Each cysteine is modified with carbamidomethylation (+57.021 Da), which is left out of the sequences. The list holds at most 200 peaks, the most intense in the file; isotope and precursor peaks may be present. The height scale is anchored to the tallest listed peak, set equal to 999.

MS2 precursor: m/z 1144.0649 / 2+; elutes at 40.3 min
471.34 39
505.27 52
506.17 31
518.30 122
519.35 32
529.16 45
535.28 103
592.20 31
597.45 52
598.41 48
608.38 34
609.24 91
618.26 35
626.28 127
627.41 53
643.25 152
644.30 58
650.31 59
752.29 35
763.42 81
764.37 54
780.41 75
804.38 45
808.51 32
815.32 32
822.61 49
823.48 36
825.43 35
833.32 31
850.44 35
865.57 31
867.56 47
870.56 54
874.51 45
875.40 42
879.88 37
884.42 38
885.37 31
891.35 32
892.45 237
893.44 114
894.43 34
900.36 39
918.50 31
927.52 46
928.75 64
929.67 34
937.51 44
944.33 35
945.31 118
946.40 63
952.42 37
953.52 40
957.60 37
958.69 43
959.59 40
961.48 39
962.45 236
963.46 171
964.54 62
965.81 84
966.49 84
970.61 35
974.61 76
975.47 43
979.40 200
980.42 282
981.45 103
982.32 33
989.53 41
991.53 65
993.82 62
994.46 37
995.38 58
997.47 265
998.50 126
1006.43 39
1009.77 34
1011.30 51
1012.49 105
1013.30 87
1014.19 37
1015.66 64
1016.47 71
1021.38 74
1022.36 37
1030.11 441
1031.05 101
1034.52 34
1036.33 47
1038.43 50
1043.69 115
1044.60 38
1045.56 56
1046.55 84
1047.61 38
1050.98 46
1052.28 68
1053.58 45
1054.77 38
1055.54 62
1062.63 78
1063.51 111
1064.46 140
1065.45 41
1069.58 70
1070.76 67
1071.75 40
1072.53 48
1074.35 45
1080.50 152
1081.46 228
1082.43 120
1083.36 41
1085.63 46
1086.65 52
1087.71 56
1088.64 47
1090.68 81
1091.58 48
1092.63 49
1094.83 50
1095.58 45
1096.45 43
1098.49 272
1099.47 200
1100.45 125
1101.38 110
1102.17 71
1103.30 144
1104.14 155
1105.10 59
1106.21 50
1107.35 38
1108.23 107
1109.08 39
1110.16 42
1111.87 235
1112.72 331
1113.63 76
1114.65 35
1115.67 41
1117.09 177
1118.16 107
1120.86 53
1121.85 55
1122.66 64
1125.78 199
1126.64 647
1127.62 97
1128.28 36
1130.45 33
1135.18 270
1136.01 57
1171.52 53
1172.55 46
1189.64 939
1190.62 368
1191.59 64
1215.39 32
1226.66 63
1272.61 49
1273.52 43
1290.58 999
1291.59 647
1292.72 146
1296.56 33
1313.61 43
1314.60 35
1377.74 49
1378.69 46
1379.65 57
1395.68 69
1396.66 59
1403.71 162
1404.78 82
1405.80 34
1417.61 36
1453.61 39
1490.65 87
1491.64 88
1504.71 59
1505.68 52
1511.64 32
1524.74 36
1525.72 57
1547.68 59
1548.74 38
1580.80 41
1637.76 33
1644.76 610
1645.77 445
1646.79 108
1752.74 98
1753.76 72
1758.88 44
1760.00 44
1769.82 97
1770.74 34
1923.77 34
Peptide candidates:
1. SNVNNNPGSITPTVELN[Deamidated]GLAM[Oxidation]K	98%
Calculated mass: 2286.1162 Da; Intensity explained: 46%; Backbone bonds with an ion: 14 of 21; Measured neutral mass: 2286.115 Da
Fragment annotation: 518.30 = y5-NH3; 519.35 = y5-NH3 13C; 529.16 = b5; 535.28 = y5; 626.28 = b6-NH3; 627.41 = b6-NH3 13C; 643.25 = b6; 644.30 = b6 13C; 650.31 = y6; 763.42 = y7; 884.42 = b9; 892.45 = y8; 893.44 = y8 13C; 979.40 = b10-H2O; 980.42 = b10-NH3; 981.45 = b10-NH3 13C; 991.53 = y9; 997.47 = b10; 998.50 = b10 13C; 1043.69 = y20++; 1080.50 = b11-H2O; 1081.46 = b11-NH3; 1082.43 = b11-NH3 13C; 1092.63 = y10; 1098.49 = b11; 1099.47 = b11 13C; 1135.18 = prec-H2O++; 1189.64 = y11; 1190.62 = y11 13C; 1272.61 = y12-H2O; 1290.58 = y12; 1291.59 = y12 13C; 1296.56 = b13; 1377.74 = b14-H2O; 1395.68 = b14; 1396.66 = b14 13C; 1403.71 = y13; 1404.78 = y13 13C; 1490.65 = y14; 1491.64 = y14 13C; 1524.74 = b15; 1547.68 = y15; 1548.74 = y15 13C; 1637.76 = b16; 1644.76 = y16; 1645.77 = y16 13C; 1752.74 = b17; 1753.76 = b17 13C; 1758.88 = y17; 1760.00 = y17 13C

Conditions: Sample conditions: run type: standard; material: synthetic tryptic peptide pool. The mass spectrometer used was Orbitrap Fusion ETD, with CID as the fragmentation method. Fragments were measured at unit resolution, so match them within 0.5 m/z. The sample consists of synthetic peptides.